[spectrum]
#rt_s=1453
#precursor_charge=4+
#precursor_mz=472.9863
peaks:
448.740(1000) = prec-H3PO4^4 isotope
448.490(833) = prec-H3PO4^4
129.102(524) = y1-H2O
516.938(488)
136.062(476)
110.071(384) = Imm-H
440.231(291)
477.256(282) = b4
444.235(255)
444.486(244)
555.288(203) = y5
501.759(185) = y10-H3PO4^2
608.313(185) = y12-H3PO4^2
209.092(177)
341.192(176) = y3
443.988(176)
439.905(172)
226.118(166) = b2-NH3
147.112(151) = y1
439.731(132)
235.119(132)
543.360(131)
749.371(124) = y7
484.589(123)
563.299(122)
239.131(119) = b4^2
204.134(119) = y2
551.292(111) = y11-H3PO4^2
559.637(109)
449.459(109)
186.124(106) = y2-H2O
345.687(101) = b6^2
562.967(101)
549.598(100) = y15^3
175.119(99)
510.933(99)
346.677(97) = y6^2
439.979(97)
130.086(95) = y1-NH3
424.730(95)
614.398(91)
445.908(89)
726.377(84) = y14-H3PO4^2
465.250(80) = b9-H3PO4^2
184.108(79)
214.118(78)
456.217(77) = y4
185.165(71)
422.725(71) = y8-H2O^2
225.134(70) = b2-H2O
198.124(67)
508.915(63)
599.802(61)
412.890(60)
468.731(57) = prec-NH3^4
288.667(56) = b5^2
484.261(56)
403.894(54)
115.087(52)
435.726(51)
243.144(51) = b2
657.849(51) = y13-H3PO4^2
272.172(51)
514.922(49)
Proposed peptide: NKPHVNVGT(ph)IGHVDHGK
Estimated confidence: confident
Modifications: phosphorylation on T9
Elemental formula: C78H126N27O26P
Intensity explained: 55%
Cleavages seen: 11 of 16
Species: Pseudomonas aeruginosa
Measured neutral mass: 1887.916 Da
Order taken from the database: N1-K2, P3-H4, V7-I10

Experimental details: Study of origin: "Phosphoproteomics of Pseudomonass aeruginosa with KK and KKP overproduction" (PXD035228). Source organism: Pseudomonas aeruginosa PAO1. Sample details: strain: PAO1; genotype: overexpression of pfkA-pfkB-pfpC (KKP) from pHERD20T; treatment: L-arabinose induction; medium: LB with ampicillin. The peptides come from proteins digested with trypsin. Peptides were fragmented with HCD and the spectra were recorded on Q Exactive HF.